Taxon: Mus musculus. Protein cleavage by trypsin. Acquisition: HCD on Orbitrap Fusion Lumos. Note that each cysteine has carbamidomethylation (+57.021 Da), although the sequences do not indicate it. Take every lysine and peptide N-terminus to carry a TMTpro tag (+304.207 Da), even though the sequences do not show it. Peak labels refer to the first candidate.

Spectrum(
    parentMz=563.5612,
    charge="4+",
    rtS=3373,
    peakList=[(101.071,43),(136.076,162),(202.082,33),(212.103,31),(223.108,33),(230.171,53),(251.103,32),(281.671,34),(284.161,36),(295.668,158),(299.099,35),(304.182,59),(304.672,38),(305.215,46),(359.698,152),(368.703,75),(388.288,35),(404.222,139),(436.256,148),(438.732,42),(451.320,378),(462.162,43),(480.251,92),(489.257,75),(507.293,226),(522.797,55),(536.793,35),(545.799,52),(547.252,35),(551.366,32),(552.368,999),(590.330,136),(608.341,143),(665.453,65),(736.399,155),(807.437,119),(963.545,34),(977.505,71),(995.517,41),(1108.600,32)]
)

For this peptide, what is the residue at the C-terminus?
Lysine [K].

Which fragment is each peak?
451.320: y1 +K, 552.368: y2 +T, 665.453: y3 +I, 436.256: b1 +M, 507.293: b2 +A, 608.341: b3 +T, 736.399: b4 +Q, 807.437: b5 +A, 995.517: b7 +ST, 1108.600: b8 +L, 963.545: y6-NH3, 590.330: b3-H2O, 977.505: b7-H2O, 202.082: SN internal, 223.108: YS-CO internal, 251.103: YS internal, 101.071: imm Q, 136.076: imm Y, 305.215: intact tag

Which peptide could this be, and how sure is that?
MATQASTLYSNNITK
Confidence: 99%

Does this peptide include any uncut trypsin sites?
Zero.

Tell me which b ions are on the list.
b1, b2, b3, b4, b5, b7 and b8.

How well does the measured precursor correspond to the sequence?
The calculated m/z comes out at 563.5617, for an error of -0.8 ppm.